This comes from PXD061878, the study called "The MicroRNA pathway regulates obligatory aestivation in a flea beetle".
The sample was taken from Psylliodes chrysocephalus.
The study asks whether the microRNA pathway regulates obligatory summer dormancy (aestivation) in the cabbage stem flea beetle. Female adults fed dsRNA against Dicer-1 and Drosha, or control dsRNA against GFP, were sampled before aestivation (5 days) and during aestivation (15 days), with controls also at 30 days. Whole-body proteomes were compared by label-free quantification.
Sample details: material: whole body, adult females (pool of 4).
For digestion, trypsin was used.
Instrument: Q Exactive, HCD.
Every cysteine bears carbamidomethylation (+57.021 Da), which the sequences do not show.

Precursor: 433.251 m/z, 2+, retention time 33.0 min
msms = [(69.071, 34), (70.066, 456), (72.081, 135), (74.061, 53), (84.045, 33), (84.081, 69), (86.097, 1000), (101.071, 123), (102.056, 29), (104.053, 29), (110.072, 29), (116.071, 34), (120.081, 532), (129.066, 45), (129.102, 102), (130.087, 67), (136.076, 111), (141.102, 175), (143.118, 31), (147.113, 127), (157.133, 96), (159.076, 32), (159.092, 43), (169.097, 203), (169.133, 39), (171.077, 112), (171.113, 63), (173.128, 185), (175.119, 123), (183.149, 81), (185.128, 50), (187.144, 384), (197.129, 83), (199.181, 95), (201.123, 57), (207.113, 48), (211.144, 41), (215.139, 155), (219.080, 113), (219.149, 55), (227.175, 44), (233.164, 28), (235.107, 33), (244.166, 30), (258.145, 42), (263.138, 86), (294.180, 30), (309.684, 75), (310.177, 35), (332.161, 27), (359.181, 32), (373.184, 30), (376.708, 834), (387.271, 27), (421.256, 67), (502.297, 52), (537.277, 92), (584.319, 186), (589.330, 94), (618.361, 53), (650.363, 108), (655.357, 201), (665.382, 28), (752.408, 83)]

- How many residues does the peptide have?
  Length: 7 residues.

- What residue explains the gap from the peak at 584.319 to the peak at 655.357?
  The spacing comes out at 71.038. That corresponds to alanine (A), residue mass 71.037.

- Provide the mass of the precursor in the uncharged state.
  Neutral mass: 864.487 Da; formula: (m/z − 1.00728) × 2.

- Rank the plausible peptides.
  * IPAYFVR: 98%

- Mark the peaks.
  86.097  imm(L/I)
376.708  y6²⁺
120.081  imm(F)
70.066  imm(P)
169.097  internal PA
655.357  y5
584.319  y4
141.102  internal PA-CO
72.081  imm(V)
175.119  y1
136.076  imm(Y)
752.408  y6
183.149  a2
421.256  y3
207.113  internal AY-CO
211.144  b2
235.107  internal AY
332.161  internal PAY

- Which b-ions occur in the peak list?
  b2.